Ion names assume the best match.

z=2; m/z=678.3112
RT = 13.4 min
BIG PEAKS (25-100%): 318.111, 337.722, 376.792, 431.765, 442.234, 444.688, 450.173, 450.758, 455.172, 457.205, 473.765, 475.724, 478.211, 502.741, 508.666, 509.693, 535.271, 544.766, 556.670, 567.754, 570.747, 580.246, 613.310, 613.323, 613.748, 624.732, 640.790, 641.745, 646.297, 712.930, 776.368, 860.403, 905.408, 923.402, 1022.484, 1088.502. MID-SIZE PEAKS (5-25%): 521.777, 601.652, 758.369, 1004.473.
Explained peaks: 442.234 is y4 | 613.310 is y6 +NG | 776.368 is y7 +Y | 923.402 is y8 +M[Oxidation] | 1022.484 is y9 +V | 580.246 is b5 | 758.369 is y7-H2O | 905.408 is y8-H2O | 1004.473 is y9-H2O | 502.741 is y9-H2O++ | 567.754 is y10-NH3++ | 640.790 is y11-H2O++
Leading candidate: GFEVM[Oxidation]YNGHTGK
Match confidence: 90%
Mass error: +7.6 ppm; Matched intensity: 34%; Bond coverage: 5 of 11; Source protein: DNA-directed RNA polymerase II subunit RPB2 (RPB2, P08518); Protein positions: 1068-1079; Taxon: Saccharomyces cerevisiae

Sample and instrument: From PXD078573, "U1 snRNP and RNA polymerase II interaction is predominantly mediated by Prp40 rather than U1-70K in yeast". The specimen is from Saccharomyces cerevisiae. The study asks how yeast U1 snRNP binds RNA polymerase II, testing U1-70K mutants and Prp40. For mass spectrometry, purified yeast pol II was mixed with the Prp40 FF4-6 fragment and crosslinked. Crosslinked peptides were enriched by size-exclusion chromatography and fractions were analysed to map interaction sites. Recorded for this sample: material: purified pol II–Prp40 FF4-6 complex; extract: size-exclusion enriched crosslinked peptides. Protein digestion was performed with trypsin. MS used: timsTOF SCP.